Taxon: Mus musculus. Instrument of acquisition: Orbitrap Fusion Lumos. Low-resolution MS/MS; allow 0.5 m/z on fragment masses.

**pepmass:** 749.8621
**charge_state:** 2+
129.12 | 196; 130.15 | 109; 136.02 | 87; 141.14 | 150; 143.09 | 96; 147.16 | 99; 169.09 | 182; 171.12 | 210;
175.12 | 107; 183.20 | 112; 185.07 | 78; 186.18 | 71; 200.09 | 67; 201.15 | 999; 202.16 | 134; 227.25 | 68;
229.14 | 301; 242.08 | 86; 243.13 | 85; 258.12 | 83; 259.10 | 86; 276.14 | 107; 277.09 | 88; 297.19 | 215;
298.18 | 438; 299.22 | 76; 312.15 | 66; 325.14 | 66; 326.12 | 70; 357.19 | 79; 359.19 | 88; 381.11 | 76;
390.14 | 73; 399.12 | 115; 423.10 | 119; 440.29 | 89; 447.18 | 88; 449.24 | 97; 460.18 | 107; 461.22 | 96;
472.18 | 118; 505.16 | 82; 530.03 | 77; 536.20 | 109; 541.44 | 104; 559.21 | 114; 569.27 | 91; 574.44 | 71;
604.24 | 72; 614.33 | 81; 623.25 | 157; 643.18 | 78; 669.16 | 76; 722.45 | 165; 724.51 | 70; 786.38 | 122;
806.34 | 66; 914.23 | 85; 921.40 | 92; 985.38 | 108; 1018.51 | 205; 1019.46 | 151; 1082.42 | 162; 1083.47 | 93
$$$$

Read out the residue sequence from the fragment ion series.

For precursor m/z 749.8621 and charge 2+: neutral mass 1497.710 Da.

y ladder as read from the C-terminus, with water plus a proton (19.018) as the base:
y1 147.16: +128.14 = K/Q
y2 276.14: +128.98 = E
y3 423.10: +146.96 = a gap consistent with F, or M(+15.99)
y4 536.20: +113.10 = L/I
y5 623.25: +87.05 = S
y6 786.38: +163.13 = Y
y7 914.23: +127.85 = K/Q
y8 985.38: +71.15 = A
y9 1082.42: +97.04 = P
From the last y ion to the whole peptide (MH+): 416.30 = a gap of unknown composition

The steps fix [gap 416.30]PA(K/Q)YSL[gap 146.96]E(K/Q), where a mass stands for residues that they leave open. L is written for L/I.

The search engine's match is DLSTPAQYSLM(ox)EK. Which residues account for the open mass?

The gap of 416.30 is DLST, calculated 416.191.
The gap of 146.96 is M(ox), calculated 147.035.
Total: 1497.702 Da calculated, 1497.710 Da from the precursor.

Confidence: firm
Peak assignments: 201.15 = a2, 298.18 = b3-H2O, 229.14 = b2, 129.12 = y1-H2O, 1082.42 = y9, 623.25 = y5, 786.38 = y6, 423.10 = y3, 399.12 = b4-H2O, 536.20 = y4, 985.38 = y8, 276.14 = y2, 147.16 = y1, 1083.47 = y9 iso1, 136.02 = imm(Y), 259.10 = y2-NH3, 914.23 = y7, 258.12 = y2-H2O